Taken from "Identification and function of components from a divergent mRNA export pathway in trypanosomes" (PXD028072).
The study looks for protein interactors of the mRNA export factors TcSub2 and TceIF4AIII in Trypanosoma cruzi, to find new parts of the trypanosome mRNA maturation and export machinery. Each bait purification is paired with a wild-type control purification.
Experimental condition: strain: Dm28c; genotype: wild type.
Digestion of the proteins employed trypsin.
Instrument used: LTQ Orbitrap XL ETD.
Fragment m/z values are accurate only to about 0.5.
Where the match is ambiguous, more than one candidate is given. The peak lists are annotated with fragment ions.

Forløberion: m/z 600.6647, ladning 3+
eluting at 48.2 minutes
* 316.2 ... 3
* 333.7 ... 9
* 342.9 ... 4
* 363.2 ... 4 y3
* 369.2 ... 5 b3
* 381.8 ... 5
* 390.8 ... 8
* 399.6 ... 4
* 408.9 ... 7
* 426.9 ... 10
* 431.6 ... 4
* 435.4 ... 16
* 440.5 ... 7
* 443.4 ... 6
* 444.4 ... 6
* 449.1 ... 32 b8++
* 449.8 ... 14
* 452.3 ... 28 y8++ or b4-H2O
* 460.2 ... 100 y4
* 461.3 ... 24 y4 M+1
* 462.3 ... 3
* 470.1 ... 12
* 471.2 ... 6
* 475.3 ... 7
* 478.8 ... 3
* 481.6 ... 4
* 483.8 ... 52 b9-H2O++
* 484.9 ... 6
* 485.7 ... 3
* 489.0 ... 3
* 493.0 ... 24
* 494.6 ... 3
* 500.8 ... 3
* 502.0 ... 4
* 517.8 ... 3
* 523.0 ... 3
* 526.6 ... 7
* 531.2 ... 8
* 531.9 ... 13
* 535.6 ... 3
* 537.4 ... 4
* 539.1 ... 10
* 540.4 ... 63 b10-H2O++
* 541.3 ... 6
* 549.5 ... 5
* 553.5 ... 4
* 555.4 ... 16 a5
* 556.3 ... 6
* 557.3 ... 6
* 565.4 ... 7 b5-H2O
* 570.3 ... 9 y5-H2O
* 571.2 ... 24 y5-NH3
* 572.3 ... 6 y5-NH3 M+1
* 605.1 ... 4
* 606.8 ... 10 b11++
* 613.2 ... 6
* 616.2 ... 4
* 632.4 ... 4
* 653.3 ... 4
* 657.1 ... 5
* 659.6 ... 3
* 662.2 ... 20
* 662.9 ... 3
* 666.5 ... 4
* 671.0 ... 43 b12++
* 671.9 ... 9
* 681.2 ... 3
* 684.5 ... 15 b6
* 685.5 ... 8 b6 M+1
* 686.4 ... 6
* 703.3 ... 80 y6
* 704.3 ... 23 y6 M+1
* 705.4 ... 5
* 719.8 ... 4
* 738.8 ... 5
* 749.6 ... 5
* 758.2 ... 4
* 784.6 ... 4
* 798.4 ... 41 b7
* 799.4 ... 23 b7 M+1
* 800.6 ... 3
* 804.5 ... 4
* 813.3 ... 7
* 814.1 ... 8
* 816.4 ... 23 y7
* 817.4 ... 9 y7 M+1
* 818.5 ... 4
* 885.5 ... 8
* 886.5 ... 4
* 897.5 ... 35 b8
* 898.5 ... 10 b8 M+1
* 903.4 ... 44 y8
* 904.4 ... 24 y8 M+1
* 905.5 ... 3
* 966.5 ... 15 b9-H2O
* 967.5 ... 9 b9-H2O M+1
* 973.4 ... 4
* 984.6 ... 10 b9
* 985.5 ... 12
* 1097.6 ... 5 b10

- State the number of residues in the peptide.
  16 amino acid residues.

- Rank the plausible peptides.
  RLVTITNVSLDQPGMR
Confidence: 99%

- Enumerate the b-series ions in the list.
  b3, b6, b7, b8, b9, b10, b11 and b12.

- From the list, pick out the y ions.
  y3, y4, y6, y7 and y8.

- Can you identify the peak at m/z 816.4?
  At m/z 816.4: y7, corresponding to the last 7 residues (LDQPGMR), charge 1+.